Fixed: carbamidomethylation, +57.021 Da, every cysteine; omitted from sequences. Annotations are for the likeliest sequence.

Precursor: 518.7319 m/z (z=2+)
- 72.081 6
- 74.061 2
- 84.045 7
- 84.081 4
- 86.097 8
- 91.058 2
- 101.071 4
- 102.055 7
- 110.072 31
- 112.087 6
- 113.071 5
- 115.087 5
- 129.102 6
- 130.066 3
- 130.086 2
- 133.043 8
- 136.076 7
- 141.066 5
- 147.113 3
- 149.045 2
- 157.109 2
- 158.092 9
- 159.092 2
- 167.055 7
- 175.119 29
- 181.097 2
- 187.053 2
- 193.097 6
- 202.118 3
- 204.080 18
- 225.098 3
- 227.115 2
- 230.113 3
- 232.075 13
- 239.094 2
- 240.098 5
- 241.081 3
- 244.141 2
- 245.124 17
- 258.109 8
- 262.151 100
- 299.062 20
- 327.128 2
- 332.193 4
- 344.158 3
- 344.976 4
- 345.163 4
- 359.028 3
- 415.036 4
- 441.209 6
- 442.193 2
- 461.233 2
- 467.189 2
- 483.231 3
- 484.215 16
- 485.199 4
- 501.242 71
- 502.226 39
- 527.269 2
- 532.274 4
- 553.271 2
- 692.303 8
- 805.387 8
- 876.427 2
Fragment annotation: imm. E-H2O at 84.05 | imm. K-NH3 at 84.08 | imm. L/I at 86.10 | imm. E at 102.06 | y(1)-H2O at 129.10 | y(1)-NH3 at 130.09 | a(1) at 133.04 | y(1) at 147.11 | a(2) at 204.08 | b(2) at 232.08 | y(3) at 332.19 | b(3) at 345.16 | y(4) at 461.23 | y(5) at 532.27 | y(6) at 692.30 | y(7) at 805.39 | y(8) at 876.43
Rank 1: CALCAENAK (prob. 90%)
Modifications: only the fixed ones | Monoisotopic mass: 1035.4478 Da | Matched intensity: 19% | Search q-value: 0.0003 | Source protein: Serine protease inhibitor Kazal-type 5 (SPINK5, Q9NQ38) | Protein's organism: Homo sapiens | Precursor neutral mass: 1035.449 Da

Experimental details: Source organism: Homo sapiens. The study examines how the respiratory sensitizer phthalic anhydride chemically modifies proteins in a reconstructed human epidermis model. Epidermis samples topically exposed to 13C-labelled phthalic anhydride were analysed by shotgun proteomics to find haptenated residues, alongside a control sample. The digestion used trypsin. Mass spectrometer used: Q Exactive HF.